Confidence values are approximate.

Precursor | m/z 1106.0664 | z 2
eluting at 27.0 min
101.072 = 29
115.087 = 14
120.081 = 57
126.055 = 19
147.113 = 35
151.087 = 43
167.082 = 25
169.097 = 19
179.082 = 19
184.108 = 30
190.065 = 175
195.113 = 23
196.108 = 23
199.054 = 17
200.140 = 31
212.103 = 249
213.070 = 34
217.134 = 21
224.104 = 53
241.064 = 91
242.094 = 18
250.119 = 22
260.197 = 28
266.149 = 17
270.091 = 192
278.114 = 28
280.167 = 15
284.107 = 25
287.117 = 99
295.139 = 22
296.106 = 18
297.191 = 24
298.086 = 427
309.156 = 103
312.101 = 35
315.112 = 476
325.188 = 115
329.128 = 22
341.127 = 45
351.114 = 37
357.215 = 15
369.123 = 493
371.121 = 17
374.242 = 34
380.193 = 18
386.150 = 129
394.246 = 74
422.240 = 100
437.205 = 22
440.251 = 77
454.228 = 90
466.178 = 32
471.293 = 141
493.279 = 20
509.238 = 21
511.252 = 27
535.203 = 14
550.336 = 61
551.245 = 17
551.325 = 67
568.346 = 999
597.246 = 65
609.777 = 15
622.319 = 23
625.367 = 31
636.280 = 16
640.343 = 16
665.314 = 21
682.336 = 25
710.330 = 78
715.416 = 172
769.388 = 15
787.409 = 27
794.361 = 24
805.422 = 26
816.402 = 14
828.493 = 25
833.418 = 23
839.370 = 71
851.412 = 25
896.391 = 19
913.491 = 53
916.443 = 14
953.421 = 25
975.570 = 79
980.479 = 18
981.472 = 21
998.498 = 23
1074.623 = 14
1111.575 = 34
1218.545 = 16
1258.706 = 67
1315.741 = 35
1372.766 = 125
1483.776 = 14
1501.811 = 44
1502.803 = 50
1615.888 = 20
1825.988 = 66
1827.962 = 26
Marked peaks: 147.11: y(1) +K, 260.20: y(2) +I, 374.24: y(3) +N, 471.29: y(4) +P, 568.35: y(5) +P, 715.42: y(6) +F, 828.49: y(7) +I, 975.57: y(8) +F, 1074.62: y(9) +V, 1258.71: y(11) +PS, 1315.74: y(12) +G, 1372.77: y(13) +G, 1501.81: y(14) +E, 1825.99: y(17) +PNL, 913.49: y(17)^2+, 315.11: b(2) +(cam)-C(cam)P, 386.15: b(3) +A, 597.25: b(5) +PN, 710.33: b(6) +L, 839.37: b(7) +E, 896.39: b(8) +G, 953.42: b(9) +G, 357.22: y(3)-NH3, 551.33: y(5)-NH3, 1483.78: y(14)-H2O, 1218.55: b(12)-H2O, 190.07: a(1), 287.12: a(2), 682.34: a(6), 169.10: internal PA, 184.11: internal PN-CO, 195.11: internal PP, 212.10: internal PN, 266.15: internal PAP, 309.16: internal PPN, 325.19: internal PNL, 380.19: internal PAPN, 422.24: internal PPNI, 454.23: internal PNLE, 493.28: internal PAPNL, 511.25: internal PNLEG, 622.32: internal PAPNLE, 120.08: F immonium, 1502.80: y(14) isotope
Proposed peptide: (cam)-C(cam)PAPNLEGGPSVFIFPPNIK (confidence 70%)
Observed mass: 2210.118 Da

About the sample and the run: The sample was digested using trypsin. Which instrument and fragmentation? Q Exactive HF and HCD.